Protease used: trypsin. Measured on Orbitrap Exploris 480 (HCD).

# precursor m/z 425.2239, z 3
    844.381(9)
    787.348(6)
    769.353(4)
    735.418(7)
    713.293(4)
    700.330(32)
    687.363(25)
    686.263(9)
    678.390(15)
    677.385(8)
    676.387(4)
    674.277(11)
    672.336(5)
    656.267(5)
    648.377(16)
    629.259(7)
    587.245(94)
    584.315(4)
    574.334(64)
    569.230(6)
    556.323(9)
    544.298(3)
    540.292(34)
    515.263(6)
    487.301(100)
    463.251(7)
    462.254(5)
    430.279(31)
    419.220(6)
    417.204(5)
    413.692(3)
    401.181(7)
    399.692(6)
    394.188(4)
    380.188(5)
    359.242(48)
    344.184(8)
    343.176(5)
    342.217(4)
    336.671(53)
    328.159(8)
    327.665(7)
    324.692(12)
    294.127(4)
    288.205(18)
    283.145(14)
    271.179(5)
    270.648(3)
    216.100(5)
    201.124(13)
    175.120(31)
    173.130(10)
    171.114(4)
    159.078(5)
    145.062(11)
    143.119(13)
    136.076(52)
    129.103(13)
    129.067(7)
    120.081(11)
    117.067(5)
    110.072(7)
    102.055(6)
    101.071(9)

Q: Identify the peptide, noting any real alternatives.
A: GEREDLSGAALR (prob. 99%)

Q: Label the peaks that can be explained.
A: 487.301 y5; 587.245 b5; 574.334 y6; 359.242 y3; 700.330 b6; 175.120 y1; 430.279 y4; 288.205 y2; 201.124 LS internal; 145.062 SG internal; 173.130 LS-28 internal; 556.323 y6-18; 844.381 b8; 101.071 GA-28 internal; 129.067 GA internal; 401.181 RED internal; 419.220 prec-18(3+); 102.055 imm E; 569.230 b5-18; 271.179 y2-17; 216.100 SGA internal; 672.336 a6; 117.067 SG-28 internal; 159.078 a2; 343.176 b3; 342.217 y3-17; 394.188 b7(2+); 294.127 b5(2+); 769.353 b7-18; 544.298 y10(2+); 413.692 b8-18(2+)

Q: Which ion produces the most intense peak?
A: The ion at m/z 487.301 is y5, corresponding to the last 5 residues (GAALR), charge 1+.